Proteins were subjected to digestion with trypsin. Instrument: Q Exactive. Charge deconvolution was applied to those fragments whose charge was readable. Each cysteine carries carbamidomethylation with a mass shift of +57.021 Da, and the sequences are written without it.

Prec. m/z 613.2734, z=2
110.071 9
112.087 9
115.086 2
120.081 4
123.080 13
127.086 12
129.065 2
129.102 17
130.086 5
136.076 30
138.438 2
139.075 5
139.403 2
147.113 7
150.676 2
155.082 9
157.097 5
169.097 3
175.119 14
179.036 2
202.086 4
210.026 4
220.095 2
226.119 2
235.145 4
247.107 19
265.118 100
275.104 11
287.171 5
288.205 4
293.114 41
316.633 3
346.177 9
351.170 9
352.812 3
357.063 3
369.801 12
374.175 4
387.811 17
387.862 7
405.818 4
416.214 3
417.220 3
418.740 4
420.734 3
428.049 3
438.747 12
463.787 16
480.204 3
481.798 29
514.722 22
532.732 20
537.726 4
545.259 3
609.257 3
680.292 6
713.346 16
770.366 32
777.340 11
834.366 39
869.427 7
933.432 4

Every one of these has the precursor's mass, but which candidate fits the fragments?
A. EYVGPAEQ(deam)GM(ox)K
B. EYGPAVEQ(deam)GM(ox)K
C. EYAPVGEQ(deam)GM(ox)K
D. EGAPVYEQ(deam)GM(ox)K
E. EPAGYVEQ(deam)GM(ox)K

A - EYVGPAEQ(deam)GM(ox)K. Matched b and y ions by option: 8 for A, 6 for B, 6 for C, 4 for D and 4 for E.

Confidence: 98%
Annotated peaks: 127.086 (int(GP-CO)); 129.102 (y_1-H2O); 130.086 (y_1-NH3); 136.076 (Y immonium); 147.113 (y_1); 155.082 (int(GP)); 157.097 (int(VG)); 169.097 (int(PA)); 226.119 (int(GPA)); 265.118 (a_2); 275.104 (b_2-H2O); 287.171 (y_3-CH4SO); 293.114 (b_2); 351.170 (y_3); 374.175 (b_3-H2O); 416.214 (y_4-CH4SO); 545.259 (y_5-CH4SO); 609.257 (y_5); 680.292 (y_6); 713.346 (y_7-CH4SO); 770.366 (y_8-CH4SO); 777.340 (y_7); 834.366 (y_8); 933.432 (y_9)